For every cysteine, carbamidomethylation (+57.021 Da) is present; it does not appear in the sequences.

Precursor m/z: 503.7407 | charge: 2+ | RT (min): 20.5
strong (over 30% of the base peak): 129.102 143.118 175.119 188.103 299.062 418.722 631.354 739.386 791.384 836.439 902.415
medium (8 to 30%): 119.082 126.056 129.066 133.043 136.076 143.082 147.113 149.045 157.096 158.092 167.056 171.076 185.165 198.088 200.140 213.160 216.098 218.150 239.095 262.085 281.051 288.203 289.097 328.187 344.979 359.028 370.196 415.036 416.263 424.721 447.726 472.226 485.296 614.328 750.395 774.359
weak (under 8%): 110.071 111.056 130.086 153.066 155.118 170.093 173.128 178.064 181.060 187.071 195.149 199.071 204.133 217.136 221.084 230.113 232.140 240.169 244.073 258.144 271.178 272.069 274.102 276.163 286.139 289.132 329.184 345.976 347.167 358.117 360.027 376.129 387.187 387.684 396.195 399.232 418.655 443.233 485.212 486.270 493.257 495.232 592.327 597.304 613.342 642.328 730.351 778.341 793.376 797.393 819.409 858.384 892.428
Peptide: NTCQSQLR
Confidence in the match: confident
Runners-up: none
Modifications: only the fixed ones | Chemical formula: C38H67N15O15S | Precursor mass error: +0.7 ppm | Backbone bonds with an ion: 6 of 7 | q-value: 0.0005 | Protein match: Phenoloxidase-activating factor 2 (SPH1, Q8I9N4) | Protein's organism: Bombyx mori | Neutral mass: 1005.467 Da | Order not fixed by the main ion series: Q4-S5
Peak identities:
175.119  y1
288.203  y2
416.263  y3
631.354  y5
791.384  y6
396.195  y6++
892.428  y7
216.098  b2
376.129  b3
158.092  y1-NH3
271.178  y2-NH3
399.232  y3-NH3
486.270  y4-NH3
613.342  y5-H2O
614.328  y5-NH3
774.359  y6-NH3
387.187  y6-H2O++
387.684  y6-NH3++
198.088  b2-H2O
199.071  b2-NH3
358.117  b3-H2O
188.103  a2
495.232  parent-NH3++
329.184  int SQL
133.043  immonium C(cam)

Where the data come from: Sample source (organism): Bombyx mori. Sample conditions: material: whole animal; time: egg, freshly laid (white); stage: egg. Peptides were generated by digestion with trypsin. Fragmentation by HCD; spectra measured on Orbitrap Exploris 480.